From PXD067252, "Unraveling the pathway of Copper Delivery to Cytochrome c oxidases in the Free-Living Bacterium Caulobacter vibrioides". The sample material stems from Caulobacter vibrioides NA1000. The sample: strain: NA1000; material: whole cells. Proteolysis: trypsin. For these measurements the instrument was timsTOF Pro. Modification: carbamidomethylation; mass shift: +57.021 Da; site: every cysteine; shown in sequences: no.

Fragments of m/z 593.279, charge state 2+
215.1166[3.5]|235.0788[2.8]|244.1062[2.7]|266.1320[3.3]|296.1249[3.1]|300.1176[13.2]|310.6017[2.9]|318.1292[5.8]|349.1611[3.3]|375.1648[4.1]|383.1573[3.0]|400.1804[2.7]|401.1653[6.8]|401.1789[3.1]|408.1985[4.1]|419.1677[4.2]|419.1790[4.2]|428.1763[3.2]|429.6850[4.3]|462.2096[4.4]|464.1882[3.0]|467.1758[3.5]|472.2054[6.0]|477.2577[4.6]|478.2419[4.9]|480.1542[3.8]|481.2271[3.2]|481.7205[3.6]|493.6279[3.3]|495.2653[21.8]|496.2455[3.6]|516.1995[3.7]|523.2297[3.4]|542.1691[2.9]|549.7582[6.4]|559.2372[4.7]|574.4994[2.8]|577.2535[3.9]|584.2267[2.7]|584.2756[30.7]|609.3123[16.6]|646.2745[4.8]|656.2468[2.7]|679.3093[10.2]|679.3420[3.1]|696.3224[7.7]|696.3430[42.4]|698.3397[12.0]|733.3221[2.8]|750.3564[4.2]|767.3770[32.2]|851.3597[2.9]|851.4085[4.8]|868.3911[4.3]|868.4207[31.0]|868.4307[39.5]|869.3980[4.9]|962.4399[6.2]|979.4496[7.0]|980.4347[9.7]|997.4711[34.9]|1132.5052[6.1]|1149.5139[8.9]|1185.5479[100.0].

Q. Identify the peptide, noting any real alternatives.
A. STETASNPNHK, secure

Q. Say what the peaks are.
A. 495.2653 [y4] | 609.3123 [y5] | 696.3430 [y6] | 767.3770 [y7] | 868.4307 [y8] | 997.4711 [y9] | 549.7582 [y10(2+)] | 318.1292 [b3] | 419.1790 [b4] | 577.2535 [b6] | 477.2577 [y4-H2O] | 478.2419 [y4-NH3] | 679.3093 [y6-NH3] | 750.3564 [y7-NH3] | 851.4085 [y8-NH3] | 979.4496 [y9-H2O] | 980.4347 [y9-NH3] | 300.1176 [b3-H2O] | 401.1653 [b4-H2O] | 472.2054 [b5-H2O] | 559.2372 [b6-H2O] | 584.2756 [precursor-H2O(2+)] | 1185.5479 [precursor] | 349.1611 [PNH internal]

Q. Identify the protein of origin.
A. Transcription termination/antitermination protein NusG (nusG, A0A0H3CCY8), residues 2 to 12.

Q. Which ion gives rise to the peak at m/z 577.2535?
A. m/z 577.2535 is b6: the first 6 residues (STETAS), charge 1+.

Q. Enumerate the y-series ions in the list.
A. y4, y5, y6, y7, y8, y9 and y10.

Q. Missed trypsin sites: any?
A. There are none.